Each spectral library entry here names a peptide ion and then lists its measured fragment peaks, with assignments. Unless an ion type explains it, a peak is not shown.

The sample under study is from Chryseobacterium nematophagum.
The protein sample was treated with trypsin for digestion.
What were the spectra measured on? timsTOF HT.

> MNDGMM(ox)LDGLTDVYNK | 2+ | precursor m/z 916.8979
	424.22 [22] (y3)
	523.29 [12] (y4)
	549.18 [11] (b5)
	638.32 [8] (y5)
	696.22 [7] (b6)
	739.36 [16] (y6)
	851.38 [6] (y15(2+))
	884.90 [9] (prec-CH4SO(2+))
	907.89 [17] (prec-H2O(2+))
	909.47 [14] (y8)
	1024.49 [21] (y9)
	1137.59 [14] (y10)
	1284.61 [10] (y11)
	1832.80 [100] (prec)
Chance of being right: 0.98